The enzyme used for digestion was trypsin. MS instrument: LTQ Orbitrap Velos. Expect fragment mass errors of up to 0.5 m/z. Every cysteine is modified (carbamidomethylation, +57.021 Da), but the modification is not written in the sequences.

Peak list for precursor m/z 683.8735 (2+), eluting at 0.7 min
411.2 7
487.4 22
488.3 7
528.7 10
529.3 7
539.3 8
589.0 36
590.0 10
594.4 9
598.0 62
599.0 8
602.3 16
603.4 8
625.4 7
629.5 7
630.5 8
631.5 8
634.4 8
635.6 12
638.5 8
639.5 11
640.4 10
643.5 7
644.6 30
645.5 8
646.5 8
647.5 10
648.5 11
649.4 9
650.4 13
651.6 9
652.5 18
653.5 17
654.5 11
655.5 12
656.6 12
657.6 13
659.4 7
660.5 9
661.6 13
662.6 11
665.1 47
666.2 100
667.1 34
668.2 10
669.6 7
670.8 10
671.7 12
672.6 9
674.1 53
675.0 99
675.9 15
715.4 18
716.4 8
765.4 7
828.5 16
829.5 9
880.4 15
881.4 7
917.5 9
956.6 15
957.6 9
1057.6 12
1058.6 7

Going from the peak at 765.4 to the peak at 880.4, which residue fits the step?
The peaks are 115.0 apart, matching aspartate (D) with residue mass 115.0.

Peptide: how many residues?
Number of residues: 12.

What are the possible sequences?
GDHTQLIDAIKR
Match probability: 0.99

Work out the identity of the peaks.
411.2 is b4, 487.4 is y4, 488.3 is y4+i, 529.3 is y9(2+), 539.3 is b5, 589.0 is y10-H2O(2+), 598.0 is y10(2+), 602.3 is y5, 603.4 is y5+i, 655.5 is y11(2+), 675.0 is parent-H2O(2+), 715.4 is y6, 716.4 is y6+i, 765.4 is b7, 828.5 is y7, 829.5 is y7+i, 880.4 is b8, 881.4 is b8+i, 956.6 is y8, 957.6 is y8+i, 1057.6 is y9, 1058.6 is y9+i

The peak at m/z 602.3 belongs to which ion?
That peak, m/z 602.3, is y5: the last 5 residues (DAIKR), charge 1+.

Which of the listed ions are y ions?
y4, y5, y6, y7, y8, y9, y10 and y11.

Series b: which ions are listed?
b4, b5, b7 and b8.